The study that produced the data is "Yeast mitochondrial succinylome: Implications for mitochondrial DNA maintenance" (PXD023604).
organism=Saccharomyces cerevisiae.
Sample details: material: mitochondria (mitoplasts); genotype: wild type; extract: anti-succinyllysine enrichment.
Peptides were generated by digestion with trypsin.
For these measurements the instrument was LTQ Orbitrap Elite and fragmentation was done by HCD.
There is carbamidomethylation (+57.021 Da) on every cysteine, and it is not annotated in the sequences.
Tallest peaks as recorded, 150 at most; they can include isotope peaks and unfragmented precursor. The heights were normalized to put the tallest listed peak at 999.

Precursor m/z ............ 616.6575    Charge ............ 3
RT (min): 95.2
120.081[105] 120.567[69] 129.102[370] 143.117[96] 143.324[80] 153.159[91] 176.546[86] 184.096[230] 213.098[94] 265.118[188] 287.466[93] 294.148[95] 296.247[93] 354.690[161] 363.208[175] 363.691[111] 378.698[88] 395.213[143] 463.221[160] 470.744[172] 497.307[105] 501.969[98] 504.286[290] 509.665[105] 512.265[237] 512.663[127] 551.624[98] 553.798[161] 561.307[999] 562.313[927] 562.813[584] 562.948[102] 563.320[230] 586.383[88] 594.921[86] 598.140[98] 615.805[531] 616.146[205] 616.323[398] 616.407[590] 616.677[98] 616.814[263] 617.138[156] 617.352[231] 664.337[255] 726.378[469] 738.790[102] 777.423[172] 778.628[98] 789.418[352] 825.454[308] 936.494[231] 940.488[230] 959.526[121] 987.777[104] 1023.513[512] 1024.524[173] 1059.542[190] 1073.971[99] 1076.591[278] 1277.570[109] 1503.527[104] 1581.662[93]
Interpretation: GLKPNDTVSFK(+100.02)GPIM(+15.99)K, 40%
Peaks accounted for:
561.31 y5
1023.51 y8
726.38 b7
129.10 y1-18
789.42 y6
825.45 b8
504.29 y4
664.34 b12-17^2
512.27 y8^2
936.49 y7
1059.54 b10
1024.52 y8 isotope
354.69 b7-18^2
463.22 internal SFK(+100.02)
395.21 y6^2
959.53 y8-64
363.69 b7^2
497.31 y5-64
120.08 imm(F)
143.12 a2
294.15 y2